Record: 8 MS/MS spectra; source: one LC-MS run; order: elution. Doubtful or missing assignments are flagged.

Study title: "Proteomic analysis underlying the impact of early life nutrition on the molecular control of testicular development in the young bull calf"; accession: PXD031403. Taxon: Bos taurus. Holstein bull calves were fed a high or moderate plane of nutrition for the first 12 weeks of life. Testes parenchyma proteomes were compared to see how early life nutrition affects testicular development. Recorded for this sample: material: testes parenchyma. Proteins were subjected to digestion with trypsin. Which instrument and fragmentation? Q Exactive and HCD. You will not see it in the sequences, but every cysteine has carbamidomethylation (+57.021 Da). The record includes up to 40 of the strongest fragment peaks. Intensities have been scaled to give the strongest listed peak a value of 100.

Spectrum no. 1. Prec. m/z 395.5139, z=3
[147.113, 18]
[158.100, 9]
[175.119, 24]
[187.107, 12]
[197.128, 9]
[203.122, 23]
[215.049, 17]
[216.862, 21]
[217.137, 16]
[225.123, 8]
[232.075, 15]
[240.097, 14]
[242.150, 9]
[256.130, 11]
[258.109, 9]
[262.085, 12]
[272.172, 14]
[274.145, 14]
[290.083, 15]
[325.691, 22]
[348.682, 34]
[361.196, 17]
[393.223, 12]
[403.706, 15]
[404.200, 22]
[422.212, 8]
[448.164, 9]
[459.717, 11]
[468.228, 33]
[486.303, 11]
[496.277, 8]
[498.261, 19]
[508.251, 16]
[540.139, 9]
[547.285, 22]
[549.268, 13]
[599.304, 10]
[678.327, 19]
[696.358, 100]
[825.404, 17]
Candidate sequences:
#1 ACEQPTHWR (0.99)
Modifications: only the fixed ones
Elemental formula: C50H73N17O15S
Calculated monoisotopic mass: 1183.5193 Da
Stretches of unproven order: A1-C2, E3-Q4
Interpreted peaks:
[147.113, 18] unknown
[158.100, 9] unknown
[175.119, 24] y(1)
[187.107, 12] unknown
[197.128, 9] unknown
[203.122, 23] unknown
[215.049, 17] unknown
[216.862, 21] unknown
[217.137, 16] unknown
[225.123, 8] unknown
[232.075, 15] b(2)
[240.097, 14] int EQ-18
[242.150, 9] unknown
[256.130, 11] unknown
[258.109, 9] int EQ
[262.085, 12] unknown
[272.172, 14] unknown
[274.145, 14] unknown
[290.083, 15] unknown
[325.691, 22] unknown
[348.682, 34] y(5)^2+
[361.196, 17] y(2)
[393.223, 12] unknown
[403.706, 15] y(6)-18^2+
[404.200, 22] y(6)-17^2+
[422.212, 8] unknown
[448.164, 9] unknown
[459.717, 11] unknown
[468.228, 33] y(7)-18^2+
[486.303, 11] unknown
[496.277, 8] unknown
[498.261, 19] y(3)
[508.251, 16] unknown
[540.139, 9] unknown
[547.285, 22] unknown
[549.268, 13] unknown
[599.304, 10] y(4)
[678.327, 19] unknown
[696.358, 100] y(5)
[825.404, 17] unknown

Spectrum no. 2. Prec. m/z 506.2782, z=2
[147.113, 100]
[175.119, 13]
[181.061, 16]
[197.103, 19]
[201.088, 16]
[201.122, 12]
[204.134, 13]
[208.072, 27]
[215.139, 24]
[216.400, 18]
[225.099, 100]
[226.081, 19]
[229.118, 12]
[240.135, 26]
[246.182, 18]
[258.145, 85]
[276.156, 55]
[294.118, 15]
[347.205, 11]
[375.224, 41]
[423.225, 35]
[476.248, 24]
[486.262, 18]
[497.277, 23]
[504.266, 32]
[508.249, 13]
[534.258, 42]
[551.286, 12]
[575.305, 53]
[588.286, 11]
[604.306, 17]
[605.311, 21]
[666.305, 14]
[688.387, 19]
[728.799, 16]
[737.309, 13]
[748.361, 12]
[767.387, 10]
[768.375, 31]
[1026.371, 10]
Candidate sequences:
#1 EASHVLEVK (0.60)
#2 EKAFLFEK (0.20)
#3 another sequence or form (0.20)
Different peptides fit this precursor.
Interpreted peaks for the first candidate:
[147.113, 100] y(1)
[175.119, 13] unknown
[181.061, 16] unknown
[197.103, 19] unknown
[201.088, 16] b(2)
[201.122, 12] unknown
[204.134, 13] unknown
[208.072, 27] unknown
[215.139, 24] unknown
[216.400, 18] unknown
[225.099, 100] unknown
[226.081, 19] unknown
[229.118, 12] unknown
[240.135, 26] unknown
[246.182, 18] y(2)
[258.145, 85] unknown
[276.156, 55] unknown
[294.118, 15] unknown
[347.205, 11] unknown
[375.224, 41] y(3)
[423.225, 35] unknown
[476.248, 24] unknown
[486.262, 18] unknown
[497.277, 23] parent-18^2+
[504.266, 32] unknown
[508.249, 13] unknown
[534.258, 42] unknown
[551.286, 12] unknown
[575.305, 53] unknown
[588.286, 11] unknown
[604.306, 17] unknown
[605.311, 21] unknown
[666.305, 14] unknown
[688.387, 19] unknown
[728.799, 16] unknown
[737.309, 13] unknown
[748.361, 12] b(7)-18
[767.387, 10] unknown
[768.375, 31] unknown
[1026.371, 10] unknown
Probable co-eluting peptide: ELYQEATR/2 at m/z 505.25, with y(1) 175.119, y(3) 347.205, y(4) 476.248, b(4) 534.258, y(5) 604.306

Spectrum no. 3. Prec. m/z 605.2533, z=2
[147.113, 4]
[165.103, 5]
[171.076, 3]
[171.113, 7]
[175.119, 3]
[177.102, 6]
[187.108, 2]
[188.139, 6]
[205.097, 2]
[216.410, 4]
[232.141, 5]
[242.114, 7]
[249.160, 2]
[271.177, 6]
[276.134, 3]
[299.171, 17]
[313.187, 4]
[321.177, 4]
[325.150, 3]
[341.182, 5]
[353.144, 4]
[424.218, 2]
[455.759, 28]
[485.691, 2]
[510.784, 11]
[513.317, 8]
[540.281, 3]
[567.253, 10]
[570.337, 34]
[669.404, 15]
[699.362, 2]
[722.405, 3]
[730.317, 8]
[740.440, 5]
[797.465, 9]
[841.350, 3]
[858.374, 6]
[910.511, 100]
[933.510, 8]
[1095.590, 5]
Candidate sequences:
#1 GFM(+15.99)QYGYDGR (0.90)
Modifications: oxidation on M3
Elemental formula: C53H72N14O17S
Calculated monoisotopic mass: 1208.4921 Da
Stretches of unproven order: G1-F2, G6-D8
Interpreted peaks:
[147.113, 4] unknown
[165.103, 5] unknown
[171.076, 3] unknown
[171.113, 7] unknown
[175.119, 3] y(1)
[177.102, 6] a(2)
[187.108, 2] unknown
[188.139, 6] unknown
[205.097, 2] b(2)
[216.410, 4] unknown
[232.141, 5] y(2)
[242.114, 7] unknown
[249.160, 2] unknown
[271.177, 6] unknown
[276.134, 3] unknown
[299.171, 17] unknown
[313.187, 4] unknown
[321.177, 4] unknown
[325.150, 3] unknown
[341.182, 5] unknown
[353.144, 4] unknown
[424.218, 2] unknown
[455.759, 28] unknown
[485.691, 2] unknown
[510.784, 11] unknown
[513.317, 8] unknown
[540.281, 3] unknown
[567.253, 10] y(5)
[570.337, 34] unknown
[669.404, 15] unknown
[699.362, 2] unknown
[722.405, 3] unknown
[730.317, 8] y(6)
[740.440, 5] unknown
[797.465, 9] unknown
[841.350, 3] y(7)-17
[858.374, 6] y(7)
[910.511, 100] unknown
[933.510, 8] unknown
[1095.590, 5] unknown

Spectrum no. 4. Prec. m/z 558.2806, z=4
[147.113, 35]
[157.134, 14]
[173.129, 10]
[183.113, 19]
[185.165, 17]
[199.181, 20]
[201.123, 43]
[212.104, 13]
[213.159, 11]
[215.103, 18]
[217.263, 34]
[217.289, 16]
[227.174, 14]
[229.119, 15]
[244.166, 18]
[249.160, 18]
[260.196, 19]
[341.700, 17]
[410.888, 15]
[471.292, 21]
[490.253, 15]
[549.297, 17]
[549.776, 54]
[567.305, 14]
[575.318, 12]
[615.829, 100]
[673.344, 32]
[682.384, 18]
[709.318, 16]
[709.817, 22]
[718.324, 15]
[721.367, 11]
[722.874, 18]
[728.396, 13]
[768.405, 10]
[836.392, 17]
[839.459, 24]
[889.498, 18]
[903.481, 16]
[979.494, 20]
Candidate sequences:
#1 SSHAICNAQHELSLPNPVQK (0.60)
#2 another sequence or form (0.40)
Interpreted peaks:
[147.113, 35] y(1)
[157.134, 14] unknown
[173.129, 10] unknown
[183.113, 19] unknown
[185.165, 17] unknown
[199.181, 20] unknown
[201.123, 43] unknown
[212.104, 13] unknown
[213.159, 11] unknown
[215.103, 18] unknown
[217.263, 34] unknown
[217.289, 16] unknown
[227.174, 14] unknown
[229.119, 15] unknown
[244.166, 18] unknown
[249.160, 18] unknown
[260.196, 19] unknown
[341.700, 17] y(6)^2+
[410.888, 15] unknown
[471.292, 21] y(4)
[490.253, 15] unknown
[549.297, 17] unknown
[549.776, 54] unknown
[567.305, 14] unknown
[575.318, 12] unknown
[615.829, 100] unknown
[673.344, 32] unknown
[682.384, 18] y(6)
[709.318, 16] b(13)-18^2+
[709.817, 22] b(13)-17^2+
[718.324, 15] b(13)^2+
[721.367, 11] unknown
[722.874, 18] unknown
[728.396, 13] unknown
[768.405, 10] unknown
[836.392, 17] unknown
[839.459, 24] unknown
[889.498, 18] unknown
[903.481, 16] unknown
[979.494, 20] unknown

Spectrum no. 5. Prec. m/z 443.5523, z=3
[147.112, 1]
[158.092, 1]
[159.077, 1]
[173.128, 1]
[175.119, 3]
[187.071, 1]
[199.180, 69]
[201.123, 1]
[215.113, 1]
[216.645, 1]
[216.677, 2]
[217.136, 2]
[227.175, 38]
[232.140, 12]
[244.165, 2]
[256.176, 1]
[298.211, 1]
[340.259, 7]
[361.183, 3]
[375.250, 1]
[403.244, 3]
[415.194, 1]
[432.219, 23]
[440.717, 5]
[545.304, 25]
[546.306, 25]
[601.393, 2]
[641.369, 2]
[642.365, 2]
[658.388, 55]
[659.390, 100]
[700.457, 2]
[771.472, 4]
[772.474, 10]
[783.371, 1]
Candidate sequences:
#1 MLGFPGAEDVHR (0.90)
Modifications: none
Elemental formula: C58H89N17O17S
Calculated monoisotopic mass: 1327.6343 Da
Stretches of unproven order: M1-F4, G6-H11
Interpreted peaks:
[147.112, 1] unknown
[158.092, 1] y(1)-17
[159.077, 1] unknown
[173.128, 1] unknown
[175.119, 3] y(1)
[187.071, 1] unknown
[199.180, 69] unknown
[201.123, 1] unknown
[215.113, 1] unknown
[216.645, 1] unknown
[216.677, 2] unknown
[217.136, 2] a(2)
[227.175, 38] unknown
[232.140, 12] unknown
[244.165, 2] unknown
[256.176, 1] unknown
[298.211, 1] unknown
[340.259, 7] unknown
[361.183, 3] unknown
[375.250, 1] unknown
[403.244, 3] unknown
[415.194, 1] unknown
[432.219, 23] unknown
[440.717, 5] y(8)^2+
[545.304, 25] unknown
[546.306, 25] unknown
[601.393, 2] unknown
[641.369, 2] unknown
[642.365, 2] unknown
[658.388, 55] unknown
[659.390, 100] unknown
[700.457, 2] unknown
[771.472, 4] unknown
[772.474, 10] unknown
[783.371, 1] y(7)

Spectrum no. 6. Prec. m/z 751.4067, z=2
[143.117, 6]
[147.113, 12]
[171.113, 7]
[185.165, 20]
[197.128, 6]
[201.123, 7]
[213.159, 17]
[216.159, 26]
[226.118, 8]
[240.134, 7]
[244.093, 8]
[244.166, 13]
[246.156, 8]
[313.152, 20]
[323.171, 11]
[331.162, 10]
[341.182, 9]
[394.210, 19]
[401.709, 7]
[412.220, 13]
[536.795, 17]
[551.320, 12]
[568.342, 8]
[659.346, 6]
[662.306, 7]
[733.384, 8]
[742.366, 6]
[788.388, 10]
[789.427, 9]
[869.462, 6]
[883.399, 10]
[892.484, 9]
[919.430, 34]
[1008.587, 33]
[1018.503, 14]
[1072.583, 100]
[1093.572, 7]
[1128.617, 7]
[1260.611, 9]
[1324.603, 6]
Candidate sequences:
#1 ATASVPSVGLM(+15.99)SPLR (0.60)
#2 another sequence or form (0.40)
Interpreted peaks:
[143.117, 6] unknown
[147.113, 12] unknown
[171.113, 7] unknown
[185.165, 20] unknown
[197.128, 6] unknown
[201.123, 7] unknown
[213.159, 17] unknown
[216.159, 26] unknown
[226.118, 8] b(3)-18
[240.134, 7] unknown
[244.093, 8] unknown
[244.166, 13] unknown
[246.156, 8] unknown
[313.152, 20] b(4)-18
[323.171, 11] unknown
[331.162, 10] b(4)
[341.182, 9] int PSVG
[394.210, 19] unknown
[401.709, 7] unknown
[412.220, 13] b(5)-18
[536.795, 17] y(10)^2+
[551.320, 12] unknown
[568.342, 8] unknown
[659.346, 6] unknown
[662.306, 7] unknown
[733.384, 8] unknown
[742.366, 6] unknown
[788.388, 10] unknown
[789.427, 9] y(7)
[869.462, 6] unknown
[883.399, 10] unknown
[892.484, 9] unknown
[919.430, 34] unknown
[1008.587, 33] y(10)-64
[1018.503, 14] unknown
[1072.583, 100] y(10)
[1093.572, 7] unknown
[1128.617, 7] unknown
[1260.611, 9] unknown
[1324.603, 6] unknown
Probable co-eluting peptide: ELNQVMEQLGDAR/2 at m/z 751.87, with y(2) 246.156, y(6) 659.346, y(7) 788.388, y(8) 919.430, y(9) 1018.503

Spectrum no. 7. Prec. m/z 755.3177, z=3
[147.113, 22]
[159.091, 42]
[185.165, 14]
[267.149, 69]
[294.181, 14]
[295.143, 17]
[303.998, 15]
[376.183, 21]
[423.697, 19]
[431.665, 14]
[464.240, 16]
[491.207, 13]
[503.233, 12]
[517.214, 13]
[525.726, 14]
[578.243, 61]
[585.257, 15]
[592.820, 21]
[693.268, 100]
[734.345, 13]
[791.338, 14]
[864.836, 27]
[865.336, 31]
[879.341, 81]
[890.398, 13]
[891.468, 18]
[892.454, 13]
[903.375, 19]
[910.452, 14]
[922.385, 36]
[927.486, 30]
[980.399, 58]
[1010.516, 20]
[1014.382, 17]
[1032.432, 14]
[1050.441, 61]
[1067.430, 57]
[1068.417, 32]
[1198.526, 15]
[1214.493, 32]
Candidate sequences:
#1 FFTSHNGMQFSTWDSDNDK (0.99)
Modifications: none
Elemental formula: C99H134N26O34S
Calculated monoisotopic mass: 2262.9276 Da
Stretches of unproven order: T3-G7, N17-D18
Interpreted peaks:
[147.113, 22] y(1)
[159.091, 42] imm(W)
[185.165, 14] unknown
[267.149, 69] a(2)
[294.181, 14] unknown
[295.143, 17] b(2)
[303.998, 15] unknown
[376.183, 21] y(3)
[423.697, 19] unknown
[431.665, 14] y(7)-17^2+
[464.240, 16] unknown
[491.207, 13] y(4)
[503.233, 12] unknown
[517.214, 13] b(9)-17^2+
[525.726, 14] b(9)^2+
[578.243, 61] y(5)
[585.257, 15] unknown
[592.820, 21] unknown
[693.268, 100] y(6)
[734.345, 13] unknown
[791.338, 14] b(7)
[864.836, 27] unknown
[865.336, 31] unknown
[879.341, 81] y(7)
[890.398, 13] unknown
[891.468, 18] unknown
[892.454, 13] unknown
[903.375, 19] unknown
[910.452, 14] unknown
[922.385, 36] b(8)
[927.486, 30] unknown
[980.399, 58] y(8)
[1010.516, 20] unknown
[1014.382, 17] unknown
[1032.432, 14] b(9)-18
[1050.441, 61] b(9)
[1067.430, 57] y(9)
[1068.417, 32] unknown
[1198.526, 15] unknown
[1214.493, 32] y(10)

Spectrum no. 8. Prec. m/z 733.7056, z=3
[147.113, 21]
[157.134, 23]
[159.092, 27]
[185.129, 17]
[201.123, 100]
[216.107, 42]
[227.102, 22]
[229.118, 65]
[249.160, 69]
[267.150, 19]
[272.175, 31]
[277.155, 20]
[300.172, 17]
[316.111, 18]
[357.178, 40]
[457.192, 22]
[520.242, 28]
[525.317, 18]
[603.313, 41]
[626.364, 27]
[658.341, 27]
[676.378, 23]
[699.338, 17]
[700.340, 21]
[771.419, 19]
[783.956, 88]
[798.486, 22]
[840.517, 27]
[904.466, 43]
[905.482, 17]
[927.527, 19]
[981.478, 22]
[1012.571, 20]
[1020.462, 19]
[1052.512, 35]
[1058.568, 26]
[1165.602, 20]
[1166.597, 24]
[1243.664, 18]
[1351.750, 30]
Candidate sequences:
#1 EVYPEETPELGAILHAMATK (0.90)
Modifications: none
Elemental formula: C98H155N23O32S
Calculated monoisotopic mass: 2198.0929 Da
Stretches of unproven order: E1-V2, P4-T7, P8-L10, G11-I13, H15-T19
Interpreted peaks:
[147.113, 21] y(1)
[157.134, 23] unknown
[159.092, 27] unknown
[185.129, 17] unknown
[201.123, 100] a(2)
[216.107, 42] unknown
[227.102, 22] unknown
[229.118, 65] b(2)
[249.160, 69] unknown
[267.150, 19] unknown
[272.175, 31] unknown
[277.155, 20] unknown
[300.172, 17] unknown
[316.111, 18] unknown
[357.178, 40] unknown
[457.192, 22] int PEET
[520.242, 28] unknown
[525.317, 18] unknown
[603.313, 41] y(17)^3+
[626.364, 27] unknown
[658.341, 27] y(6)
[676.378, 23] y(13)^2+
[699.338, 17] unknown
[700.340, 21] unknown
[771.419, 19] y(7)
[783.956, 88] unknown
[798.486, 22] unknown
[840.517, 27] unknown
[904.466, 43] y(17)^2+
[905.482, 17] unknown
[927.527, 19] unknown
[981.478, 22] unknown
[1012.571, 20] y(10)
[1020.462, 19] unknown
[1052.512, 35] unknown
[1058.568, 26] unknown
[1165.602, 20] unknown
[1166.597, 24] unknown
[1243.664, 18] unknown
[1351.750, 30] y(13)